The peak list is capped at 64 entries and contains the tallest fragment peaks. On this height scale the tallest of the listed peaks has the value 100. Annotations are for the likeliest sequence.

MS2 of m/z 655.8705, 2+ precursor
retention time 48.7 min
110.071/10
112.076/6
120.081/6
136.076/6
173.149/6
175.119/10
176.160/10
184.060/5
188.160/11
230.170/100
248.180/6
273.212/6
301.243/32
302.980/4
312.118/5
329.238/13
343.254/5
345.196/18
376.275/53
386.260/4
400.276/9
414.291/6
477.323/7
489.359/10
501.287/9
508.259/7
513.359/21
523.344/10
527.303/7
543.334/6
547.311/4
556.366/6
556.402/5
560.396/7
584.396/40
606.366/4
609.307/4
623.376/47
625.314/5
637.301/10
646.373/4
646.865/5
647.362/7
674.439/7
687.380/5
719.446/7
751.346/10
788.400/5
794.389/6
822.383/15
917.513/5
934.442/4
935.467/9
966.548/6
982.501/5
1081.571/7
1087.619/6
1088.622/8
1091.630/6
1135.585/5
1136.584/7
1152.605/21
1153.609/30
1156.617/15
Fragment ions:
  376.275 y1 +K(+229.16)
  489.359 y2 +I
  560.396 y3 +A
  674.439 y4 +N
  966.548 y6 +YE
  345.196 b1 +(+229.16)-D
  508.259 b2 +Y
  637.301 b3 +E
  751.346 b4 +N
  822.383 b5 +A
  935.467 b6 +I
  609.307 a3
  794.389 a5
  646.865 prec-H2O++
  647.362 prec-NH3++
  136.076 imm. Y
  230.170 tag ion
Assignment: (+229.16)-DYENAIK(+229.16)
ID confidence: 0.99
Formula: C53[13C]8H97N11[15N]2O18; Precursor mass error: -1.5 ppm; Share of listed intensity explained: 37%; Precursor neutral mass: 1309.726 Da

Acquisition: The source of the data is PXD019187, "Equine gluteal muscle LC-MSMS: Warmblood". The sample was sourced from Equus caballus. Sample conditions: strain: Warmblood; material: gluteus medius muscle; mixed groups: myofibrillar myopathy and control horses in one TMT10 set; extract: RIPA buffer protein extract, tryptic peptides. Digestion of the proteins employed trypsin. Acquired on Q Exactive HF.